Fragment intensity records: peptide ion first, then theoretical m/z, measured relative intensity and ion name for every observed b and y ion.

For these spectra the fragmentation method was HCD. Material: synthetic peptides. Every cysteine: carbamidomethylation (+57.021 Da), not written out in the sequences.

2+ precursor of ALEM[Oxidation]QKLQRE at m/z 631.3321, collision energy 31
1) 148.060 | 43 y1+
2) 185.128 | 64 b2+
3) 304.162 | 43 y2+
4) 314.171 | 29 b3+
5) 432.220 | 50 y3+
6) 474.750 | 50 y7++
7) 539.271 | 100 y8++
8) 545.304 | 93 y4+
9) 557.805 | 43 b9++
10) 595.814 | 64 y9++
11) 673.399 | 79 y5+
12) 801.458 | 57 y6+
13) 948.493 | 43 y7+

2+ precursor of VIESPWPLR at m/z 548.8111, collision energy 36
1) 175.119 | 11 y1+
2) 213.160 | 31 b2+
3) 334.698 | 8 y5++
4) 342.202 | 5 b3+
5) 378.214 | 2 y6++
6) 385.256 | 26 y3+
7) 429.234 | 1 b4+
8) 571.335 | 9 y4+
9) 668.388 | 50 y5+
10) 755.420 | 49 y6+
11) 884.462 | 100 y7+
12) 997.547 | 9 y8+

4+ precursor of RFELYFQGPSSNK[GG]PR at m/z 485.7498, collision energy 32
1) 175.119 | 18 y1+
2) 272.172 | 58 y2+
3) 304.177 | 5 b2+
4) 355.187 | 1 b5++
5) 433.219 | 58 b3+
6) 450.238 | 37 y7++
7) 478.749 | 28 y8++
8) 514.310 | 15 y3+
9) 521.261 | 2 b8++
10) 542.778 | 4 y9++
11) 546.303 | 100 b4+
12) 616.313 | 4 y10++
13) 628.353 | 22 y4+
14) 709.367 | 100 b5+
15) 715.385 | 31 y5+
16) 802.417 | 35 y6+
17) 856.435 | 19 b6+
18) 899.469 | 20 y7+
19) 956.491 | 36 y8+
20) 984.494 | 2 b7+

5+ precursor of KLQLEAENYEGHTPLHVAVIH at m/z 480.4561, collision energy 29
1) 156.077 | 100 y1+
2) 185.626 | 1 b3++
3) 242.186 | 11 b2+
4) 269.161 | 19 y2+
5) 306.689 | 8 b5++
6) 338.200 | 22 y6++
7) 368.229 | 4 y3+
8) 370.245 | 57 b3+
9) 375.217 | 2 y10+++
10) 394.224 | 10 y11+++
11) 394.742 | 2 y7++
12) 437.239 | 12 y12+++
13) 439.266 | 20 y4+
14) 443.269 | 12 y8++
15) 483.329 | 76 b4+
16) 491.593 | 31 y13+++
17) 493.793 | 12 y9++
18) 529.607 | 43 y14+++
19) 538.335 | 20 y5+
20) 562.322 | 5 y10++
21) 572.622 | 17 y15+++
22) 575.293 | 2 b15+++
23) 590.833 | 22 y11++
24) 596.301 | 36 y16+++
25) 612.372 | 29 b5+
26) 639.315 | 5 y17+++
27) 655.354 | 22 y12++
28) 675.394 | 6 y6+
29) 683.409 | 21 b6+
30) 736.886 | 14 y13++
31) 793.907 | 13 y14++
32) 812.451 | 5 b7+
33) 858.429 | 3 y15++
34) 885.531 | 12 y8+
35) 986.578 | 3 y9+

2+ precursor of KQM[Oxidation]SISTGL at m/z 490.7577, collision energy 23
1) 132.102 | 42 y1+
2) 189.123 | 100 y2+
3) 257.161 | 3 b2+
4) 290.171 | 44 y3+
5) 302.660 | 4 b5++
6) 346.176 | 2 b6++
7) 377.203 | 39 y4+
8) 396.700 | 1 b7++
9) 404.196 | 13 b3+
10) 425.210 | 10 b8++
11) 490.287 | 5 y5+
12) 577.319 | 7 y6+
13) 604.312 | 87 b5+
14) 691.344 | 52 b6+
15) 724.355 | 3 y7+
16) 792.392 | 80 b7+
17) 849.413 | 77 b8+